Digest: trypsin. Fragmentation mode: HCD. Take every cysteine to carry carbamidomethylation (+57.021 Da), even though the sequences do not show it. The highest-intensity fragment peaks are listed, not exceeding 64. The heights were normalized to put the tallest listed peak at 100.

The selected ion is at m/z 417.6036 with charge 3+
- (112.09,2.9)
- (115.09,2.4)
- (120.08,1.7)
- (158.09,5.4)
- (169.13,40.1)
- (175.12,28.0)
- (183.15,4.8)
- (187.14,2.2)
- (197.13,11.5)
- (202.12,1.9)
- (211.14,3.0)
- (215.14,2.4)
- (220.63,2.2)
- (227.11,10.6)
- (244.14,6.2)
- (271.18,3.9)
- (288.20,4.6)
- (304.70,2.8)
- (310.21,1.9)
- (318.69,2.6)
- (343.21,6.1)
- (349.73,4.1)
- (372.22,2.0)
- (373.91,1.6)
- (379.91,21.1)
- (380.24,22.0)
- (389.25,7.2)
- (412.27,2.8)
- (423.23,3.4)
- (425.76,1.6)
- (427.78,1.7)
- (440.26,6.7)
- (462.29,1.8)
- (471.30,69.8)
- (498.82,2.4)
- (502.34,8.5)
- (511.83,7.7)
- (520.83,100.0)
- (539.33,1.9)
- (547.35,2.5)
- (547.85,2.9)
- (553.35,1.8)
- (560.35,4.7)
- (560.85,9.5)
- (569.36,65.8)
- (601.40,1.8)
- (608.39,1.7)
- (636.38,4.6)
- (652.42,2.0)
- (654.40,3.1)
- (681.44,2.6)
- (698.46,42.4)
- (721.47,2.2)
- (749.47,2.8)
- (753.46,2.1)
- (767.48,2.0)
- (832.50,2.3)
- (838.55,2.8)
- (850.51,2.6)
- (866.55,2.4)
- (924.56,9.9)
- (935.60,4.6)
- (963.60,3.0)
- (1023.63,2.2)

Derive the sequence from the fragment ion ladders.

The neutral mass of the precursor (m/z 417.6036, 3+) is 1249.789 Da.

The y ions, taken from the C-terminus, build up from water plus a proton (19.018):
y1 175.12: +156.10 = R
y2 288.20: +113.08 = L/I
y3 389.25: +101.05 = T
y4 502.34: +113.09 = L/I
y5 601.40: +99.06 = V
y6 698.46: +97.06 = P
Beyond the last y ion, up to the whole peptide (MH+): 552.34 = unidentified residues

b series, N-terminal residue first, counted from a proton (1.007):
b2 211.14: +210.13 = a mass that would fit L/I + P
b3 310.21: +99.07 = V
b5 553.35: +243.14 = a mass that would fit D + K, or R + S
b7 749.47: +196.12 = a mass that would fit P + V
b9 963.60: +214.13 = a mass that would fit L/I + T
Mass difference, last b ion to MH+ minus H2O: 269.19 = a mass that would fit L/I + R

Partial sequence: <210.13>V<243.14>PVLTLR. L is written for L/I.

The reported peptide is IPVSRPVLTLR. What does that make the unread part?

- IP: calculated 210.137, observed 210.13
- SR: calculated 243.133, observed 243.14
The peptide's calculated mass is 1249.787 Da.

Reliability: 99%
Annotated peaks: y9²⁺ (520.83); y8²⁺ (471.30); y10²⁺ (569.36); y6 (698.46); internal PV-CO (169.13); y1 (175.12); y10³⁺+i (380.24); y10³⁺ (379.91); internal PV (197.13); y8-NH3 (924.56); y10-NH3²⁺ (560.85); y4 (502.34); y9-H2O²⁺ (511.83); y3 (389.25); internal PVSR (440.26); internal SR (244.14); internal VSR (343.21); y1-NH3 (158.09); a2 (183.15); y10-H2O²⁺ (560.35); y2 (288.20); a9 (935.60); internal PVSRPV (636.38); y6²⁺ (349.73); y2-NH3 (271.18); b9 (963.60); b2 (211.14); imm R-NH3 (112.09); b7 (749.47); y6-NH3 (681.44); internal LT (215.14); a7 (721.47); y9-NH3 (1023.63); internal LT-CO (187.14); y3-NH3 (372.22); b3 (310.21); y8-H2O²⁺ (462.29); y5 (601.40); b5 (553.35); y7²⁺ (427.78)